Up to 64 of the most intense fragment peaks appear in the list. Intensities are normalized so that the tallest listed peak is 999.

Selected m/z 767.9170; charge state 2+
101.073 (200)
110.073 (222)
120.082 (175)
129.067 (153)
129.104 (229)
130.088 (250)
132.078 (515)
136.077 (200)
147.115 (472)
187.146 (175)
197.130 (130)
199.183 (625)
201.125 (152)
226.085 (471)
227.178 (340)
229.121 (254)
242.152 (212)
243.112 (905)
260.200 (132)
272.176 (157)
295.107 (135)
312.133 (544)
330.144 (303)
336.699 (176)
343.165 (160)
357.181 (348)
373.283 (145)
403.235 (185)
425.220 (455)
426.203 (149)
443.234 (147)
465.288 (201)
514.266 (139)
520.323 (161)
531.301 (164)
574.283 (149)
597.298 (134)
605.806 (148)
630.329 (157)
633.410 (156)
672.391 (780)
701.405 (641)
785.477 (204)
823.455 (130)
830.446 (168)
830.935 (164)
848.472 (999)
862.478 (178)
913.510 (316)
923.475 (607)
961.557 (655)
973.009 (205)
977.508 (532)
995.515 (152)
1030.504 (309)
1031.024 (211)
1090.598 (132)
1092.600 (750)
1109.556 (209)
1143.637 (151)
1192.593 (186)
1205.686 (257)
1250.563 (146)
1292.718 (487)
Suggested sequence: NQSLMIFGLQQGAK
Confidence: 99%
PTMs: none; Chemical formula: C67H111N19O20S; Precursor error: +14.4 ppm; Intensity explained: 49%; Backbone bonds with an ion: 9 of 13; Source protein: Glutamate--cysteine ligase (KII88_04925, A0AB35FZD6); Species: Leuconostoc gelidum; Observed mass: 1533.819 Da; Order taken from the database: N1-Q2, G8-L9, Q11-A13
Annotation:
101.073 (200) = Q immonium
110.073 (222) = unknown
120.082 (175) = F immonium
129.067 (153) = int. GA
129.104 (229) = y1-H2O
130.088 (250) = y1-NH3
132.078 (515) = unknown
136.077 (200) = unknown
147.115 (472) = y1
187.146 (175) = unknown
197.130 (130) = unknown
199.183 (625) = unknown
201.125 (152) = y2-NH3
226.085 (471) = b2-NH3
227.178 (340) = unknown
229.121 (254) = unknown
242.152 (212) = int. LQ
243.112 (905) = b2
260.200 (132) = unknown
272.176 (157) = unknown
295.107 (135) = unknown
312.133 (544) = b3-H2O
330.144 (303) = b3
336.699 (176) = unknown
343.165 (160) = unknown
357.181 (348) = unknown
373.283 (145) = unknown
403.235 (185) = y4
425.220 (455) = b4-H2O
426.203 (149) = b4-NH3
443.234 (147) = b4
465.288 (201) = unknown
514.266 (139) = y5-NH3
520.323 (161) = unknown
531.301 (164) = y5
574.283 (149) = unknown
597.298 (134) = unknown
605.806 (148) = unknown
630.329 (157) = unknown
633.410 (156) = unknown
672.391 (780) = unknown
701.405 (641) = y7
785.477 (204) = unknown
823.455 (130) = unknown
830.446 (168) = unknown
830.935 (164) = unknown
848.472 (999) = y8
862.478 (178) = unknown
913.510 (316) = unknown
923.475 (607) = unknown
961.557 (655) = y9
973.009 (205) = unknown
977.508 (532) = unknown
995.515 (152) = unknown
1030.504 (309) = unknown
1031.024 (211) = unknown
1090.598 (132) = unknown
1092.600 (750) = y10
1109.556 (209) = unknown
1143.637 (151) = unknown
1192.593 (186) = unknown
1205.686 (257) = y11
1250.563 (146) = unknown
1292.718 (487) = y12

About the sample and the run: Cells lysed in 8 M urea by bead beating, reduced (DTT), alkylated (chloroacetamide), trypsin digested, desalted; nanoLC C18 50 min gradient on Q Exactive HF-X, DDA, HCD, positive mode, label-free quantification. Experimental condition: material: bacterial cells; medium: meat simulation medium; time: exponential growth phase. Digestion enzyme: trypsin. The mass spectrometer used was Q Exactive HF-X, with HCD as the fragmentation method.